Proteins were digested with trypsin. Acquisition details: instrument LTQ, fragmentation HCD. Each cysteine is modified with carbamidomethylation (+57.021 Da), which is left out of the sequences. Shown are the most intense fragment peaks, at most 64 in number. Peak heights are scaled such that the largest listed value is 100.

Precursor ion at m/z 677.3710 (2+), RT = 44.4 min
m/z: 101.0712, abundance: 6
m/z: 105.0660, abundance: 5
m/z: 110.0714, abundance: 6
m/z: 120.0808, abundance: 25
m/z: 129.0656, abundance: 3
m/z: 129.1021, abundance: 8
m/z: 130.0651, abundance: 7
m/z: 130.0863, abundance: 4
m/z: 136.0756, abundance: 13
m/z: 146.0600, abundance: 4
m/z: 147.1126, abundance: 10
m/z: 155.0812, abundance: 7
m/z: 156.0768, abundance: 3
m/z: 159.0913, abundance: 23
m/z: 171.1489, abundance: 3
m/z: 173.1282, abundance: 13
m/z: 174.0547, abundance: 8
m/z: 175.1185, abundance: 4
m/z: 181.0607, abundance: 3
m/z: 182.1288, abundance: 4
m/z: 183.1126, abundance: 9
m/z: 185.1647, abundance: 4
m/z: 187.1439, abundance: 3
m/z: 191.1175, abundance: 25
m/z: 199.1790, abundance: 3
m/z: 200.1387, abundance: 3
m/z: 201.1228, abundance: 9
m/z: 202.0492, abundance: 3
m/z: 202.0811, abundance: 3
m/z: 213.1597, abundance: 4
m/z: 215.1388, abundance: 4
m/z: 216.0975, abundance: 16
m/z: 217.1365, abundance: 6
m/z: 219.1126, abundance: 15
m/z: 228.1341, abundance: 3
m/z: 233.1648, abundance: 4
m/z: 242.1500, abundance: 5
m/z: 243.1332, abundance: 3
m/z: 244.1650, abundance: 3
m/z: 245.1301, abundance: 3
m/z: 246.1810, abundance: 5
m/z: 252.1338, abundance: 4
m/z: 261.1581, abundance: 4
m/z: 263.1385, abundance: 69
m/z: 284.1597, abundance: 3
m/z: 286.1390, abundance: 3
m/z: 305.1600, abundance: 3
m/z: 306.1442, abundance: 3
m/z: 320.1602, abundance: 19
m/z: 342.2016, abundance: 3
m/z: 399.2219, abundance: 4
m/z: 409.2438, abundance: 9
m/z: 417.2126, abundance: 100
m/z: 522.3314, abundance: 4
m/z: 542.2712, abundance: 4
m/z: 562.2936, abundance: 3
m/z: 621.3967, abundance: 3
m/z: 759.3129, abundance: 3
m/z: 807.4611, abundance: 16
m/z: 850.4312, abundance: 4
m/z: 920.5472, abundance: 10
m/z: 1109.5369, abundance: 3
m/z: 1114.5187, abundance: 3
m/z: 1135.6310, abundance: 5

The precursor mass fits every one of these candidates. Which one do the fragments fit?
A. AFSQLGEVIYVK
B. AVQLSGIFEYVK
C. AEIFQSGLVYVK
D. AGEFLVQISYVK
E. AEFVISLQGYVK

AFSQLGEVIYVK, labeled A. Matched fragment ions of the b and y series: 10 for A, 3 for B, 4 for C, 4 for D and 3 for E.

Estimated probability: 0.99
Annotation: F immonium 120.0808, a2 191.1175, y7 807.4611, b2 219.1126, Y immonium 136.0756, y8 920.5472, y1 147.1126, y3 409.2438, y1-H2O 129.1021, Q immonium 101.0712, y10 1135.6310, y2 246.1810, y4 522.3314, y1-NH3 130.0863, LGEV internal 399.2219, EVI internal 342.2016, GEV internal 286.1390, y5 621.3967, b3 306.1442